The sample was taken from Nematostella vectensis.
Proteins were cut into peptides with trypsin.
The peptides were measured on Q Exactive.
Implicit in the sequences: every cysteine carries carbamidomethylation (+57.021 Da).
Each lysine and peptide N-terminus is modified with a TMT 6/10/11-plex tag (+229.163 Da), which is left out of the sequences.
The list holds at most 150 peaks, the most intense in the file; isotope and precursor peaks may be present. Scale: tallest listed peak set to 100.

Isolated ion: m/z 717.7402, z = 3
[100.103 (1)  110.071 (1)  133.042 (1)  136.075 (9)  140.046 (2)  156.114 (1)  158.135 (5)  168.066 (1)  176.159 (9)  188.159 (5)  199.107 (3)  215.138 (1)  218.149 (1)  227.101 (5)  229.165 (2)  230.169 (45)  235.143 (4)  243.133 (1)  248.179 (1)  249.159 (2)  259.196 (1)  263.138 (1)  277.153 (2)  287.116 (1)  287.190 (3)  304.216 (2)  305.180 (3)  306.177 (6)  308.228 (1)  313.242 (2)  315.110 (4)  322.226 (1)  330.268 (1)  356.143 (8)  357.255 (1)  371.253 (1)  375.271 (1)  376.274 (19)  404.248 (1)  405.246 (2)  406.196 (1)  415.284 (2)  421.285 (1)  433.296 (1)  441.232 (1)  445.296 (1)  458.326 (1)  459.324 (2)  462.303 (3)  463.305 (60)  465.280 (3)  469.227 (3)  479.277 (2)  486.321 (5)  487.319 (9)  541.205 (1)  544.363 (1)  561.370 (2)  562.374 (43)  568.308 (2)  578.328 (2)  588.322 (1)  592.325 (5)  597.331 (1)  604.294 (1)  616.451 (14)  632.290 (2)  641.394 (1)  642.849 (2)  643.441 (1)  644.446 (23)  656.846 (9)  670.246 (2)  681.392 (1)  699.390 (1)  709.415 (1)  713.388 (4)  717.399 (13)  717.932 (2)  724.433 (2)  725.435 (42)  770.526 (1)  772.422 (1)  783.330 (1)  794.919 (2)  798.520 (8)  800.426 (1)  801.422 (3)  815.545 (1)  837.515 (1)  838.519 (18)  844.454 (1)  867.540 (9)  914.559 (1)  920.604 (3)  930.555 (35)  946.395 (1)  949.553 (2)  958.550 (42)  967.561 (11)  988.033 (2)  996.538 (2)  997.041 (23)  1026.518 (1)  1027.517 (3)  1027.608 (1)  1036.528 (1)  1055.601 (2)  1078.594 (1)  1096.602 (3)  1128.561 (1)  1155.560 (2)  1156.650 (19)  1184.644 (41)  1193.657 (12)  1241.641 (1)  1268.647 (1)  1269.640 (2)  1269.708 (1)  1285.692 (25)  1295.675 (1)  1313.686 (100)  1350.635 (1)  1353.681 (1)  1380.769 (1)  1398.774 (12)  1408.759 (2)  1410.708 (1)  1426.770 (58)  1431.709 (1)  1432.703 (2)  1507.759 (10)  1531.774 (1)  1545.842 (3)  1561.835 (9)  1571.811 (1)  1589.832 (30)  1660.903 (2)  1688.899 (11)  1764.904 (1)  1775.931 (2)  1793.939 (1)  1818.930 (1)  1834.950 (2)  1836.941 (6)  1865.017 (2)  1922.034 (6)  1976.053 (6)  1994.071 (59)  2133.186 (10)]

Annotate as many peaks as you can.
376.274 [y(1)+], 463.305 [y(2)+], 562.374 [y(3)+], 725.435 [y(4)+], 838.519 [y(5)+], 967.561 [y(6)+], 1096.602 [y(7)+], 1193.657 [y(8)+], 597.331 [y(8)++], 1353.681 [y(9)+], 1410.708 [y(10)+], 1507.759 [y(11)+], 1865.017 [y(12)+], 287.190 [b(1)+], 644.446 [b(2)+], 371.253 [b(3)++], 798.520 [b(4)+], 958.550 [b(5)+], 1055.601 [b(6)+], 1184.644 [b(7)+], 1313.686 [b(8)+], 1426.770 [b(9)+], 1589.832 [b(10)+], 1688.899 [b(11)+], 1775.931 [b(12)+], 445.296 [y(2)-H2O+], 544.363 [y(3)-H2O+], 949.553 [y(6)-H2O+], 1078.594 [y(7)-H2O+], 588.322 [y(8)-H2O++], 1295.675 [b(8)-H2O+], 1408.759 [b(9)-H2O+], 1571.811 [b(10)-H2O+], 259.196 [a(1)+], 616.451 [a(2)+], 770.526 [a(4)+], 930.555 [a(5)+], 1027.608 [a(6)+], 1156.650 [a(7)+], 1285.692 [a(8)+], 1398.774 [a(9)+], 1561.835 [a(10)+], 1660.903 [a(11)+], 199.107 [int PE-CO], 215.138 [int EL-CO], 227.101 [int PE], 235.143 [int YV-CO], 243.133 [int EL], 249.159 [int LY-CO], 263.138 [int YV], 277.153 [int LY], 315.110 [int PGC], 356.143 [int PEE], 406.196 [int ELY], 469.227 [int PEEL], 541.205 [int PGCPE], 632.290 [int PEELY], 670.246 [int PGCPEE], 133.042 [immonium C(cam)], 136.075 [immonium Y], 230.169 [tag ion]

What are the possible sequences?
{"GKPGCPEELYVSK": "99%"}

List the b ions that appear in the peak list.
b1, b2, b3, b4, b5, b6, b7, b8, b9, b10, b11 and b12.

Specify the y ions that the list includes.
y1, y2, y3, y4, y5, y6, y7, y8, y9, y10, y11 and y12.

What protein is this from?
FAS1 domain-containing protein (NEMVEDRAFT_v1g238669, A7RJ38), residues 104 to 116.